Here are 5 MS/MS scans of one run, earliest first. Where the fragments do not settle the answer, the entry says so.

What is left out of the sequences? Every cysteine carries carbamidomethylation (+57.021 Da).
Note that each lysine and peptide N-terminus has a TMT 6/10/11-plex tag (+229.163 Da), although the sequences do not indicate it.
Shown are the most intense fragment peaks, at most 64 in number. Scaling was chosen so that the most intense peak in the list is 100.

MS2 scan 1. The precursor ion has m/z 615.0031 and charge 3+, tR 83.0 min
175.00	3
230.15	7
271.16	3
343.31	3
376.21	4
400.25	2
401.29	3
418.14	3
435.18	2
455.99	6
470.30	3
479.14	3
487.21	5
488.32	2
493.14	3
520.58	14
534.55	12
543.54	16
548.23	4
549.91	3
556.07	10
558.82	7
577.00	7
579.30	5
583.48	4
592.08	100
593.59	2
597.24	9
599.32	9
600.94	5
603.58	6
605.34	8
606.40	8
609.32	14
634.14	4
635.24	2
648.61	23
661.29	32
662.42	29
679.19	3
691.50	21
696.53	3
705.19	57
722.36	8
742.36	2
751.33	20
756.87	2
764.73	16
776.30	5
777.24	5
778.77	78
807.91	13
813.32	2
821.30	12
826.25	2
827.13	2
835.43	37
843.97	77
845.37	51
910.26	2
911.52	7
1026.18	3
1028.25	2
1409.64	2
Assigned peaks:
175.00,y1 +R
435.18,y3 +FL
548.23,y4 +L
661.29,y5 +L
776.30,y6 +D
577.00,y9++ +PQE(na)
605.34,y10++ +G
679.19,y11++ +F
722.36,y12++ +S
751.33,y13++ +G
343.31,b1 +I
400.25,b2 +G
487.21,b3 +S
691.50,b5 +FG
534.55,b8++ +PQE(na)
592.08,b9++ +D
648.61,b10++ +L
705.19,b11++ +L
778.77,b12++ +F
835.43,b13++ +L
271.16,y2-NH3
606.40,a4
609.32,precursor-H2O+++
488.32,b3 isotope
Suggested sequence: IGSFGPQEDLLFLR with a sodium ion in place of a proton (+21.982 Da); the site is not settled
Reliability: 0.90
Source protein: Acetyl-CoA carboxylase 1 (ACACA, Q13085)
Protein positions: 1688-1701
Species: Homo sapiens

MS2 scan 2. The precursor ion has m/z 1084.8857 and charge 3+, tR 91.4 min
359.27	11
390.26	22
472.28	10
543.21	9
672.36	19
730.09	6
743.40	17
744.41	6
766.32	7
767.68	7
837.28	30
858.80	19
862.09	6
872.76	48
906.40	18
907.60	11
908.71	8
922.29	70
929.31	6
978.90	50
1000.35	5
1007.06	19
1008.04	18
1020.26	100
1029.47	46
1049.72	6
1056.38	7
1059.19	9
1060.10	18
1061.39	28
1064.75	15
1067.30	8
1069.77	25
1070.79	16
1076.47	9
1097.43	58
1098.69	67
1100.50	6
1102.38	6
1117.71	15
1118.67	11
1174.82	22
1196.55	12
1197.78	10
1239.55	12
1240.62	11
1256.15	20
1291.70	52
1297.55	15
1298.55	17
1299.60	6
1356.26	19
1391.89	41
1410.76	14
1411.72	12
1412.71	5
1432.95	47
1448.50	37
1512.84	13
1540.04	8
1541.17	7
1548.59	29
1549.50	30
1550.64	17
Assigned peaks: no assignments
Suggested sequence: none found

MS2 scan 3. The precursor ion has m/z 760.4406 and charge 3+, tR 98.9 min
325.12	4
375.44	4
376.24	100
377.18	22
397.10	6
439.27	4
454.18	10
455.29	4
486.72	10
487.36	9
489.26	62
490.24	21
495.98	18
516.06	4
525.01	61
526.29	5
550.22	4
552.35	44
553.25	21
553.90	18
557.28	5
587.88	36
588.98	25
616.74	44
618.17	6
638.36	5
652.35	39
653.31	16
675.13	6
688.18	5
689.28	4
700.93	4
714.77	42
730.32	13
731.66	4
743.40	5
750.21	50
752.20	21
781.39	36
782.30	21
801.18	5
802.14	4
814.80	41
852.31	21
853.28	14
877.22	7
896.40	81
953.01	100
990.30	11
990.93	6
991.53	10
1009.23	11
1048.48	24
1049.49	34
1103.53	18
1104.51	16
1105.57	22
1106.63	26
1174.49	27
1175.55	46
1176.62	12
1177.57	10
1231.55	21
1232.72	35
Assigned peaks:
376.24,y1 +K
489.26,y2 +L
652.35,y3 +Y
781.39,y4 +E
852.31,y5 +A
1048.48,y7 +PV
525.01,y7++
1105.57,y8 +G
1103.53,b8
552.35,b8++
1174.49,b9 +A
587.88,b9++
1231.55,b10 +G
616.74,b10++
714.77,b12++ +PV
750.21,b13++ +A
814.80,b14++ +E
896.40,b15++ +Y
953.01,b16++ +L
377.18,y1 isotope
490.24,y2 isotope
653.31,y3 isotope
782.30,y4 isotope
853.28,y5 isotope
Suggested sequence: VQAFDSLLAGPVAEYLK
Reliability: 0.99
Modified residues: only the fixed ones
Chemical formula: C101[13C]8H173N21[15N]2O29
Source protein: Adenylyl cyclase-associated protein 1 (CAP1, Q01518)
Protein positions: 44-60
Species: Homo sapiens
Termini: one end was not made by the enzyme

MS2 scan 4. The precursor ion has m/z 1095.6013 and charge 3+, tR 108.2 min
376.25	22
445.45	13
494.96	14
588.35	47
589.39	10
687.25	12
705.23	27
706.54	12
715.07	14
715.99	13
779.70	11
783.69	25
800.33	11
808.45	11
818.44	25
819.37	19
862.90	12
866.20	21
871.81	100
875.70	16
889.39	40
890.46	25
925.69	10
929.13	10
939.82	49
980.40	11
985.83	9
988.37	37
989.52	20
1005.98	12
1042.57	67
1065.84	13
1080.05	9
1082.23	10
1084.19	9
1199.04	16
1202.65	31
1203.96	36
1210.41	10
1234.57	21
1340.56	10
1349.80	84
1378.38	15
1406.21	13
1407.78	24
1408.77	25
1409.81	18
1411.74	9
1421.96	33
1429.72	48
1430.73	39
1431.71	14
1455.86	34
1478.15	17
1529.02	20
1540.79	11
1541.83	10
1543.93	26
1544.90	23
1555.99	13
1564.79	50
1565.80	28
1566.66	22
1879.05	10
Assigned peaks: no assignments
Suggested sequence: not identified

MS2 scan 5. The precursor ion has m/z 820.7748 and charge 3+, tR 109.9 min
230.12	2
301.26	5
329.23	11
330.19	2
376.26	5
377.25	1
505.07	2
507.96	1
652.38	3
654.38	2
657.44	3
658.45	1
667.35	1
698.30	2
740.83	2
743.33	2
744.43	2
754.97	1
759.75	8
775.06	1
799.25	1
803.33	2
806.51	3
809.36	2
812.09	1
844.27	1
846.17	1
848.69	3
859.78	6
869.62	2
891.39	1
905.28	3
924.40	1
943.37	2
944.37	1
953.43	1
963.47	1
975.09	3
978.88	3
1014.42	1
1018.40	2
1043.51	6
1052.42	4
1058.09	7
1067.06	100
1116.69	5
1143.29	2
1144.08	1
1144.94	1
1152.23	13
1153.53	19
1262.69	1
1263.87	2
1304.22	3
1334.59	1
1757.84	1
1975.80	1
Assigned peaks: no assignments
Suggested sequence: no peptide assigned

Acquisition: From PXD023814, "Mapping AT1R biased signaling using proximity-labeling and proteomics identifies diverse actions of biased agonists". Origin (species): Homo sapiens. The study maps proteins near the angiotensin II type 1 receptor (AT1R) after stimulation with six ligands of different bias (full agonist, partial agonist, G protein-biased and beta-arrestin-biased agonists) at 90 s, 10 min and 60 min, using APEX peroxidase proximity labeling in receptor-overexpressing cells. Biotinylated proteins were enriched and quantified by multiplexed TMT proteomics, with four independent experiments per time point. Conditions of this sample: material: cells (streptavidin-enriched proximity-labeled proteins); genotype: doxycycline-inducible AT1R-APEX overexpression; extract: biotin-streptavidin enrichment; method: TMT multiplexed labeling, Orbitrap. Peptides were generated by digestion with trypsin. The data were collected using CID fragmentation. Expect fragment mass errors of up to 0.5 m/z.